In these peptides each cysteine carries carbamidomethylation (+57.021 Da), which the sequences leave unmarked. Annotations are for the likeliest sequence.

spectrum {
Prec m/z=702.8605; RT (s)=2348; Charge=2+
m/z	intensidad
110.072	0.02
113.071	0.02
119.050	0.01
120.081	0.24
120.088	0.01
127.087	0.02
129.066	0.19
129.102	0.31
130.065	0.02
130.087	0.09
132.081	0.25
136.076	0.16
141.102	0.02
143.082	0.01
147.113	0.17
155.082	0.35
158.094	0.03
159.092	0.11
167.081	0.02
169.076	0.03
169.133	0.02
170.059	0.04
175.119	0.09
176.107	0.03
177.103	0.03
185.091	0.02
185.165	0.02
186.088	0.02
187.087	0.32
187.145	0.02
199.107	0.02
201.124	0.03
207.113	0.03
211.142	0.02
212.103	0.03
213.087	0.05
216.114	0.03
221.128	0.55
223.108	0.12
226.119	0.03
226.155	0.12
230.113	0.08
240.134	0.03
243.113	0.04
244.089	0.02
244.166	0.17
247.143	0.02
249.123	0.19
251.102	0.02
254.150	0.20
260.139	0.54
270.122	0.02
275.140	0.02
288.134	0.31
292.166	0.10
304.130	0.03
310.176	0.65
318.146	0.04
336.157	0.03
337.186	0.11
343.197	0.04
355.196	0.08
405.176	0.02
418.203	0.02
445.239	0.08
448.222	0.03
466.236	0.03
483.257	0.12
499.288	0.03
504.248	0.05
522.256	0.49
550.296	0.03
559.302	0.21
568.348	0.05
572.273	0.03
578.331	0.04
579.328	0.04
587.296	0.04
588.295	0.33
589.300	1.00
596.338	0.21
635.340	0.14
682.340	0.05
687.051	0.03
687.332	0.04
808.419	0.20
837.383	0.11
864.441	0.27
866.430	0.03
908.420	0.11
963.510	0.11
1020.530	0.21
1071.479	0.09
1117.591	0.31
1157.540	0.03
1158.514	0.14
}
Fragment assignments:
y1-H2O	129.102
y1-NH3	130.087
imm(Y)	136.076
y1	147.113
imm(W)	159.092
int PGV	254.150
a2	260.139
b2-H2O	270.122
b2	288.134
y2-H2O	292.166
y2	310.176
int TQL	343.197
int PGVT	355.196
int PGVTQ	483.257
y4-H2O	504.248
y4	522.256
y10-H2O 2+	550.296
y10 2+	559.302
int PGVTQL	596.338
y5	635.340
y7	864.441
y8	963.510
y9	1020.530
y10	1117.591
Plausible peptides:
  TWPGVTQLPDYK, very strong
Elemental formula: C66H97N15O19
Monoisotopic mass: 1403.7085 Da
Intensity explained: 44%
Source protein: Cyclin-dependent kinase 3 (CDK3, Q00526)
Location: 226-237
Organism: Homo sapiens
Residues the ladder does not order: T1-W2, T6-Q7, P9-D10

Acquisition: Sample origin: Homo sapiens. The technique used to fragment the peptides was HCD.